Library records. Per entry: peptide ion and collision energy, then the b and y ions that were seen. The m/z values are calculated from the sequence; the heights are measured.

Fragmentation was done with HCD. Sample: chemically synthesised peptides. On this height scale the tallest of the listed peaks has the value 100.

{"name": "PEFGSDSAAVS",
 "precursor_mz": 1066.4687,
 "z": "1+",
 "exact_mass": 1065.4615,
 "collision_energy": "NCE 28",
 "ions": {"227.103": [29, "b2"], "374.171": [31, "b3"], "431.193": [13, "b4"], "518.225": [20, "b5"], "549.251": [1, "y6"], "633.251": [77, "b6"], "693.305": [2, "y8"], "720.284": [23, "b7"], "791.321": [44, "b8"], "840.373": [8, "y9"], "862.358": [100, "b9"], "961.426": [59, "b10"]}}

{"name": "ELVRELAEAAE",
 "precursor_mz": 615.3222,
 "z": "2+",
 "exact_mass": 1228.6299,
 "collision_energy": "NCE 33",
 "ions": {"148.060": [90, "y1"], "219.098": [77, "y2"], "243.134": [10, "b2"], "290.135": [9, "y3"], "314.177": [7, "b5(2+)"], "370.719": [4, "b6(2+)"], "406.237": [8, "b7(2+)"], "470.759": [14, "b8(2+)"], "506.277": [7, "b9(2+)"], "740.430": [19, "b6"], "811.467": [36, "b7"], "940.510": [100, "b8"], "987.511": [6, "y9"], "1011.547": [72, "b9"], "1082.584": [27, "b10"]}}

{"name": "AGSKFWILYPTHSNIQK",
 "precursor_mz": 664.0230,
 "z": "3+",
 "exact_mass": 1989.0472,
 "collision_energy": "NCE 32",
 "ions": {"129.066": [2, "b2"], "147.113": [15, "y1"], "216.098": [4, "b3"], "275.171": [7, "y2"], "344.193": [6, "b4"], "363.698": [16, "y6(2+)"], "388.255": [1, "y3"], "395.716": [4, "b7(2+)"], "414.222": [7, "y7(2+)"], "462.749": [49, "y8(2+)"], "491.261": [19, "b5"], "502.298": [8, "y4"], "544.280": [16, "y9(2+)"], "589.330": [20, "y5"], "600.822": [2, "y10(2+)"], "657.364": [5, "y11(2+)"], "677.341": [33, "b6"], "726.389": [26, "y6"], "750.404": [2, "y12(2+)"], "790.425": [67, "b7"], "801.907": [6, "b14(2+)"], "827.437": [18, "y7"], "858.449": [5, "b15(2+)"], "903.509": [49, "b8"], "924.490": [100, "y8"], "1066.572": [13, "b9"], "1087.553": [19, "y9"], "1200.637": [6, "y10"], "1313.721": [1, "y11"]}}

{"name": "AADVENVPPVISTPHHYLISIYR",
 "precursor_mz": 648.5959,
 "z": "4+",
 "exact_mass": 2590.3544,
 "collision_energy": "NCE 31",
 "ions": {"143.081": [15, "b2"], "175.119": [8, "y1"], "258.108": [29, "b3"], "338.182": [2, "y2"], "357.177": [9, "b4"], "451.266": [2, "y3"], "486.219": [6, "b5"], "532.798": [14, "y8(2+)"], "538.298": [14, "y4"], "599.333": [14, "y15(3+)"], "600.262": [18, "b6"], "601.327": [5, "y9(2+)"], "631.684": [100, "y16(3+)"], "649.854": [26, "y10(2+)"], "651.382": [12, "y5"], "699.331": [26, "b7"], "743.894": [25, "y12(2+)"], "764.466": [15, "y6"], "796.384": [5, "b8"], "800.436": [44, "y13(2+)"], "849.970": [14, "y14(2+)"], "898.496": [55, "y15(2+)"], "927.530": [24, "y7"], "947.023": [79, "y16(2+)"], "992.505": [2, "b10"], "1064.589": [17, "y8"], "1201.648": [3, "y9"], "1298.700": [17, "y10"], "1399.748": [3, "y11"], "1486.780": [4, "y12"]}}

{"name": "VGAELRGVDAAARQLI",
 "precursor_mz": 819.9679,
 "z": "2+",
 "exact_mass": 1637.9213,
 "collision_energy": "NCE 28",
 "ions": {"132.102": [2, "y1"], "157.097": [1, "b2"], "228.134": [2, "b3"], "245.186": [2, "y2"], "357.177": [4, "b4"], "373.245": [2, "y3"], "520.280": [2, "b11(2+)"], "529.346": [3, "y4"], "585.341": [4, "y11(2+)"], "600.383": [4, "y5"], "626.362": [10, "b6"], "633.849": [33, "b13(2+)"], "641.883": [58, "y12(2+)"], "671.420": [4, "y6"], "697.879": [9, "b14(2+)"], "741.923": [4, "y14(2+)"], "742.457": [100, "y7"], "754.421": [21, "b15(2+)"], "782.452": [4, "b8"], "857.484": [8, "y8"], "897.479": [85, "b9"], "968.516": [3, "b10"], "1013.574": [17, "y10"], "1039.553": [5, "b11"], "1110.590": [5, "b12"]}}

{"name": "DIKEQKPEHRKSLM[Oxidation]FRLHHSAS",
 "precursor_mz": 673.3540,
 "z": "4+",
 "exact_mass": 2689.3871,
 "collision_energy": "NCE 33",
 "ions": {"106.050": [18, "y1"], "177.087": [12, "y2"], "229.118": [18, "b2"], "264.119": [18, "y3"], "401.178": [35, "y4"], "486.256": [29, "b4"], "574.970": [35, "y14(3+)"], "614.314": [18, "b5"], "631.336": [18, "b10(2+)"], "650.336": [29, "y16(3+)"], "680.698": [6, "b16(3+)"], "693.034": [29, "y17(3+)"], "735.720": [24, "y18(3+)"], "742.409": [12, "b6"], "764.079": [100, "b18(3+)"], "778.734": [65, "y19(3+)"], "809.766": [35, "b19(3+)"], "821.433": [53, "y20(3+)"], "839.462": [6, "b7"], "968.505": [18, "b8"], "975.000": [24, "y16(2+)"]}}

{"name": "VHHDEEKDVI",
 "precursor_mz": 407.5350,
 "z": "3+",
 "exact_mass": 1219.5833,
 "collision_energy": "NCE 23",
 "ions": {"132.102": [53, "y1"], "187.600": [2, "b3(2+)"], "231.170": [4, "y2"], "237.135": [23, "b2"], "245.114": [11, "b4(2+)"], "309.635": [13, "b5(2+)"], "374.194": [10, "b3"], "438.204": [7, "b7(2+)"], "474.292": [7, "y4"], "489.220": [7, "b4"], "492.735": [14, "y8(2+)"], "495.717": [100, "b8(2+)"], "545.252": [92, "b9(2+)"], "561.265": [78, "y9(2+)"], "603.335": [8, "y5"], "618.263": [4, "b5"], "732.377": [3, "y6"], "747.306": [8, "b6"], "847.404": [3, "y7"], "875.401": [4, "b7"], "990.428": [7, "b8"]}}

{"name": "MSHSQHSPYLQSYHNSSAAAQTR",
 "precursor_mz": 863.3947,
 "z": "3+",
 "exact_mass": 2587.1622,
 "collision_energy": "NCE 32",
 "ions": {"175.119": [8, "y1"], "356.139": [25, "b3"], "443.171": [15, "b4"], "521.755": [44, "y10(2+)"], "528.222": [10, "b9(2+)"], "546.299": [14, "y5"], "571.229": [10, "b5"], "603.286": [11, "y11(2+)"], "617.337": [11, "y6"], "704.369": [22, "y7"], "767.374": [9, "y14(2+)"], "791.401": [59, "y8"], "795.320": [21, "b7"], "842.370": [14, "b14(2+)"], "897.432": [47, "y16(2+)"], "905.444": [100, "y9"], "940.948": [22, "y17(2+)"], "1009.477": [9, "y18(2+)"], "1042.502": [57, "y10"], "1055.436": [11, "b9"], "1117.023": [12, "y20(2+)"], "1205.566": [20, "y11"], "1292.598": [26, "y12"]}}

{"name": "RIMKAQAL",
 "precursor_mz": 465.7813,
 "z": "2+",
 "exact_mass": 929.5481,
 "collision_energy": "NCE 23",
 "ions": {"132.102": [22, "y1"], "203.139": [18, "y2"], "331.198": [10, "y3"], "364.715": [36, "b6(2+)"], "400.234": [100, "b7(2+)"], "401.233": [50, "b3"], "402.235": [13, "y4"], "529.328": [26, "b4"], "530.330": [11, "y5"], "600.365": [40, "b5"], "728.424": [28, "b6"]}}

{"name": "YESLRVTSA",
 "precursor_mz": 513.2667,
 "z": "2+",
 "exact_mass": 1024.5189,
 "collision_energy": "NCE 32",
 "ions": {"177.087": [12, "y2"], "278.135": [1, "y3"], "293.113": [22, "b2"], "380.145": [3, "b3"], "533.304": [6, "y5"], "646.388": [8, "y6"], "649.330": [5, "b5"], "733.420": [100, "y7"], "748.399": [3, "b6"], "849.446": [6, "b7"], "862.463": [28, "y8"], "936.479": [1, "b8"]}}